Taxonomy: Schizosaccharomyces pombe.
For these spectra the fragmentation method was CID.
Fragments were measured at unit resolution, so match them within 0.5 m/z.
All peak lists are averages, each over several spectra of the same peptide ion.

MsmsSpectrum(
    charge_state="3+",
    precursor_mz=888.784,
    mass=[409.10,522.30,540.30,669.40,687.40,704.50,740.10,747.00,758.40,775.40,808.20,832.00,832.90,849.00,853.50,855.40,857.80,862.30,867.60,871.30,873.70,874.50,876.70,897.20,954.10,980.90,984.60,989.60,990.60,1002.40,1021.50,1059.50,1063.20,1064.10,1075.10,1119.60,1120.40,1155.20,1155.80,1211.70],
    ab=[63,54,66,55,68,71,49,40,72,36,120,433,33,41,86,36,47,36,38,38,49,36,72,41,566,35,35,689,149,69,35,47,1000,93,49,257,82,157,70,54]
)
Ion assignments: 704.50 [y12^2]; 832.00 [y15^2 +PSA]; 954.10 [y17^2 +DE]; 989.60 [y18^2 +A]; 1063.20 [y19^2 +F]; 1119.60 [y20^2 +L]; 1155.20 [y21^2 +A]; 1211.70 [y22^2 +L]; 808.20 [y22^3]; 540.30 [b5]; 687.40 [b6 +F]; 758.40 [b7 +A]; 1002.40 [b9 +DE]; 1059.50 [y9-NH3]; 522.30 [b5-H2O]; 855.40 [b8-H2O]
Plausible peptides: {"EILALFADEPSAPFSIHQFVTM(ox)GK": 0.90}
Modifications: oxidation on M22 | Monoisotopic mass: 2663.3305 Da | Explained intensity: 74% | Protein: Probable cysteine protease atg4 (atg4, Q9P373) | Taxon: Schizosaccharomyces pombe | Order taken from the database: E1-I2, D8-E9, P10-A12, P13-K24